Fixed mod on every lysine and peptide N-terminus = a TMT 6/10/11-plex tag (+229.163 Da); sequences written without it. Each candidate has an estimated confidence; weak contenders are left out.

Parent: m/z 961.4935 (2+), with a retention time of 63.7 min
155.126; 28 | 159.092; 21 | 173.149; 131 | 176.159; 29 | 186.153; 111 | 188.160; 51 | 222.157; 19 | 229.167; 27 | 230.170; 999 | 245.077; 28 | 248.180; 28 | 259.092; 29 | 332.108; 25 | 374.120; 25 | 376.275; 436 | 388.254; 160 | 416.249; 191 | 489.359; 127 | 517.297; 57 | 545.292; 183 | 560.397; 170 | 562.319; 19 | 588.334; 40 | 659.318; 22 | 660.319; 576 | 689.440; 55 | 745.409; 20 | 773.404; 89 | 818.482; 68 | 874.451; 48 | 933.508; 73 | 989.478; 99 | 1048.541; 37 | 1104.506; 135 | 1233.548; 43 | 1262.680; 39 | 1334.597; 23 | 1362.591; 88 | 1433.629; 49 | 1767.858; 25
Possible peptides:
* WEDLTDDEEAIK | 99%
Molecular formula: C79[13C]8H134N16[15N]2O30
Monoisotopic mass: 1920.9722 Da
Precursor error: +0.1 ppm
Protein match: Alpha-dioxygenase PIOX (alphaDOX1, Q5GQ66)
Precursor neutral mass: 1920.972 Da
Stretches of unproven order: none
Peak annotations: {"y1": 376.275, "y2": 489.359, "y3": 560.397, "y4": 689.440, "y5": 818.482, "y6": 933.508, "y7": 1048.541, "b1": 416.249, "b2": 545.292, "b3": 660.319, "b4": 773.404, "b5": 874.451, "b6": 989.478, "b7": 1104.506, "b8": 1233.548, "b9": 1362.591, "b10": 1433.629, "a1": 388.254, "a2": 517.297, "a4": 745.409, "a9": 1334.597, "internal ED": 245.077, "internal EE": 259.092, "internal TDD": 332.108, "internal DEE": 374.120, "imm(W)": 159.092, "intact tag": 230.170}

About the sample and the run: Sample from Lathyrus oleraceus subsp. oleraceus. Protein isolate from pea seeds, TMT labelling, fractionation into 8 fractions per plex, LC-MS/MS on Q Exactive. Sample details: material: seed protein isolate. The peptides come from proteins digested with trypsin. Fragmentation: HCD; instrument: Q Exactive.